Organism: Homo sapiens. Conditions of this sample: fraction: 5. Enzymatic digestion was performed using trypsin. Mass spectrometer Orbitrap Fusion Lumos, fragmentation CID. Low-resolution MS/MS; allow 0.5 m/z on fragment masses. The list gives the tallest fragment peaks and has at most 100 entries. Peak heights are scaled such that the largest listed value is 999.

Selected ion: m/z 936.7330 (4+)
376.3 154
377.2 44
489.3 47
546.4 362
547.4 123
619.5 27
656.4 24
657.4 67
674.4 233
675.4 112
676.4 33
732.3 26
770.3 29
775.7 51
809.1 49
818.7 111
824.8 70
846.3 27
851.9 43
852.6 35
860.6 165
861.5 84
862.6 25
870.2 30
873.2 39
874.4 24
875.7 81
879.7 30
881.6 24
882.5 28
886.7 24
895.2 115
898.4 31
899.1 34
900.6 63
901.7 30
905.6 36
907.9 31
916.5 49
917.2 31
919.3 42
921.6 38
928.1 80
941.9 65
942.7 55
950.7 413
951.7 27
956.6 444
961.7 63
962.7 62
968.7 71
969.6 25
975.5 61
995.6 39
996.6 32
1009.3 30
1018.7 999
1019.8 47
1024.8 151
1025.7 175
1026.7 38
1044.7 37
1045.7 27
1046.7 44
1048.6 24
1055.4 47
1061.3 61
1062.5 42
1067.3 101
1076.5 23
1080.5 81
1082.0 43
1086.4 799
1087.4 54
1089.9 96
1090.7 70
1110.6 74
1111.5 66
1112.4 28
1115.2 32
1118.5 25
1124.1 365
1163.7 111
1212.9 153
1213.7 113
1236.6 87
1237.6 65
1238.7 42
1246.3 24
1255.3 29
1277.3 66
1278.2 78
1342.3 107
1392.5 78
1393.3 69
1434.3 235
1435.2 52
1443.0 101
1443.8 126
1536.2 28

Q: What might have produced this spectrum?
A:
1) [TMT6plex]-FFEEVNDPAK[TMT6plex]NDALEM[Oxidation]VEETTWQGLK[TMT6plex] [almost certain]

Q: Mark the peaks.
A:
- 376.3: y1+
- 489.3: y2+
- 546.4: y3+
- 547.4: y3+ 13C
- 674.4: y4+
- 675.4: y4+ 13C
- 818.7: b10++
- 860.6: y5+
- 861.5: y5+ 13C
- 875.7: b11++
- 881.6: b5+
- 961.7: y6+
- 995.6: b6+
- 1024.8: b14++
- 1044.7: y7-H2O+
- 1080.5: b15-H2O++
- 1089.9: b15++
- 1110.6: b7+
- 1212.9: b17++
- 1277.3: b18++
- 1443.0: b21++

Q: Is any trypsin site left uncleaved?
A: missed=1; after K10.

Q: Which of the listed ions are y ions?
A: y1, y2, y3, y4, y5 and y6.

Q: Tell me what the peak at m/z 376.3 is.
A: The identity of the m/z 376.3 peak is y1+: the last residue (K), charge 1+.

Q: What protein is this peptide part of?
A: Very long-chain specific acyl-CoA dehydrogenase, mitochondrial (ACADVL, P49748), residues 112 to 137.